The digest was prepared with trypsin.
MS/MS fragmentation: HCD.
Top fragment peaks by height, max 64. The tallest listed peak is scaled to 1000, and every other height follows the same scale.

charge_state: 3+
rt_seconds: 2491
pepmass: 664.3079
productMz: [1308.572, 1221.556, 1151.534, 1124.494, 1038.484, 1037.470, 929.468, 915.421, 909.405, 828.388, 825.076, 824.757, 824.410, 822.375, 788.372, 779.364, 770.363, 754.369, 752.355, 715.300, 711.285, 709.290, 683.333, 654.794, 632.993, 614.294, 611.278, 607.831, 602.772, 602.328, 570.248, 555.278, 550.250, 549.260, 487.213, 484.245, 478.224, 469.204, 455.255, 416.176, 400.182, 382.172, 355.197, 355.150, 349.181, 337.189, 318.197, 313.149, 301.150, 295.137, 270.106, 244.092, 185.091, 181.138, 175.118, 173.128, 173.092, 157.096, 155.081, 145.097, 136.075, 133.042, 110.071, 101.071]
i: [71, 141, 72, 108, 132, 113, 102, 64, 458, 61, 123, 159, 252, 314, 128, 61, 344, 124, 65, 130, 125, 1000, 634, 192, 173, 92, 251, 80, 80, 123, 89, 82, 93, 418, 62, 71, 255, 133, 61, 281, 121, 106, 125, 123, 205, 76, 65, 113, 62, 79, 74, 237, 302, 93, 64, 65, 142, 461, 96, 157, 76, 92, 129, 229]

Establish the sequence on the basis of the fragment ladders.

The neutral mass of the precursor (m/z 664.3079, 3+) is 1989.902 Da.

Take water plus a proton (19.018) as the start and read the y series from the C-terminus:
y1 175.118: +156.100 = R
y3 349.181: +174.063 = a gap consistent with S + S
y4 478.224: +129.043 = E
y5 549.260: +71.036 = A
y6 709.290: +160.030 = C(+57.02)
y7 822.375: +113.085 = L/I
y8 909.405: +87.030 = S
y9 1037.470: +128.065 = Q
y10 1124.494: +87.024 = S
y11 1221.556: +97.062 = P
y12 1308.572: +87.016 = S
Last y ion to MH+: 682.34 = a gap, left open

The b ions, taken from the N-terminus, build up from a proton (1.007):
b2 173.092: +172.085 = a gap that could be A + T
b3 301.150: +128.058 = Q
b4 416.176: +115.026 = D
b6 570.248: +154.072 = a gap that could be G + P
b7 683.333: +113.085 = L/I
b8 770.363: +87.030 = S

These singly charged ions give only part of the sequence: (172.085 Da)QD(154.072 Da)LSPSQSLC[Carbamidomethyl]AE(174.063 Da)R. Any L could be I.

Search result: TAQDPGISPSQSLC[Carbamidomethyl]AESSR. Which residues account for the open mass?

The gap of 172.085 is TA, calculated 172.085.
The gap of 154.072 is PG, calculated 154.074.
The gap of 174.063 is SS, calculated 174.064.
Whole peptide: calculated 1989.906 Da, measured 1989.902.

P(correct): 99%
Fragment matches:
709.290	y6
683.333	b7
157.096	int SP-CO
909.405	y8
549.260	y5
770.363	b8
822.375	y7
185.091	int SP
416.176	b4
478.224	y4
611.278	y11^2+
244.092	int QD
101.071	imm. Q
349.181	y3
654.794	y12^2+
145.097	a2
173.092	b2
1221.556	y11
788.372	y15^2+
355.197	int PGIS
355.150	y6^2+
400.182	int SPSQ
1037.470	y9
313.149	int PSQ
1124.494	y10
155.081	b2-H2O
133.042	imm. C(cam)
570.248	b6
295.137	int PSQ-H2O
270.106	int DPG
1151.534	b12-H2O
1308.572	y12
752.355	b8-H2O
175.118	y1
301.150	b3
779.364	y15-H2O^2+